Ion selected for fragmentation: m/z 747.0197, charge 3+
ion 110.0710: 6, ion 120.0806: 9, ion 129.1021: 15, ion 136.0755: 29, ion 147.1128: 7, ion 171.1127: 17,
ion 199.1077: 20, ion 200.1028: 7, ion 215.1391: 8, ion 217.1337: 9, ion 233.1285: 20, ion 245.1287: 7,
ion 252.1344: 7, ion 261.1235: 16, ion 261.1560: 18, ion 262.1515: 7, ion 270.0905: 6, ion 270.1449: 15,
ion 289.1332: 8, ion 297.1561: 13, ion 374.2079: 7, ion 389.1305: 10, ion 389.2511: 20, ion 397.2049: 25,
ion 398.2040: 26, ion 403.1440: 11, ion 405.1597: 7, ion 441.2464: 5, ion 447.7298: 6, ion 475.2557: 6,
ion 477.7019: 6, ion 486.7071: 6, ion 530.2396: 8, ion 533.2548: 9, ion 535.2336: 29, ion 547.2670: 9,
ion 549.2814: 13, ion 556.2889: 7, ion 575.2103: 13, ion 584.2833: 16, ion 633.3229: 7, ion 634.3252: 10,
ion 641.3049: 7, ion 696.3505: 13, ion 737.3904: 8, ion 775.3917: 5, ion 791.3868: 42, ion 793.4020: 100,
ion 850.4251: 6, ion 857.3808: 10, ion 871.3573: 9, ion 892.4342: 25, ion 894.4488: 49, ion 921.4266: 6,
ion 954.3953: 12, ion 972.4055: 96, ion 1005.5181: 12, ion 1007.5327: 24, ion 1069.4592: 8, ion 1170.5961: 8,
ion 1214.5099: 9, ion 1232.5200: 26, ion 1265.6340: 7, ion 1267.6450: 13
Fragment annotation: 793.4020 = y7; 972.4055 = b9; 894.4488 = y8; 136.0755 = Imm-Y; 1232.5200 = b11; 398.2040 = b4; 397.2049 = y7^2; 1007.5327 = y9; 199.1077 = b2; 389.2511 = y4; 233.1285 = int PY-28; 261.1560 = y3; 171.1127 = a2; 584.2833 = b5; 261.1235 = int PY; 129.1021 = y1-18; 270.1449 = b3; 1267.6450 = y11; 549.2814 = y5; 297.1561 = int PAQ; 696.3505 = y6; 954.3953 = b9-18; 634.3252 = y11^2; 857.3808 = b8; 389.1305 = int GTDD; 217.1337 = int PF-28; 533.2548 = int PFC(+57.02)K; 1214.5099 = b11-18; 120.0806 = Imm-F; 1170.5961 = y10; 289.1332 = int C(+57.02)K; 1069.4592 = b10; 215.1391 = int LT; 147.1128 = y1; 200.1028 = int AQ; 374.2079 = int PYL; 252.1344 = b3-18; 245.1287 = int PF; 405.1597 = int PFC(+57.02); 641.3049 = b6; 556.2889 = a5; 447.7298 = y8^2; 921.4266 = y16^2; 475.2557 = int PYLT
Likeliest peptide: TPAQWGTDDPYLTPFC(+57.02)KGGK (90%); else PTAQWGTDDPYLTPFC(+57.02)KGGK (5%)
Two adjacent residues could be the other way round.
Elemental formula: C101H147N25O31S
Mass error: -1.9 ppm
Measured neutral mass: 2238.037 Da
Order not shown by the fragments: T1-P2, T7-D8

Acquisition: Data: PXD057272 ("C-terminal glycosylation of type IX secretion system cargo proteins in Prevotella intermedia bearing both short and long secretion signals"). Material from Prevotella intermedia ATCC 25611 = DSM 20706 was analysed. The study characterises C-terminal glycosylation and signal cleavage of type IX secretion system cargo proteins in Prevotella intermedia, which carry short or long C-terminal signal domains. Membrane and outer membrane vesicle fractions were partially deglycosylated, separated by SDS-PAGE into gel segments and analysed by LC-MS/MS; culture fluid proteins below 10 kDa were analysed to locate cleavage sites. Conditions of this sample: strain: ATCC 25611; medium: brain-heart infusion and tryptic soy broth with hemin, vitamin K and cysteine; time: 24 h growth. The digesting enzyme was trypsin. Source instrument: Orbitrap Fusion Lumos.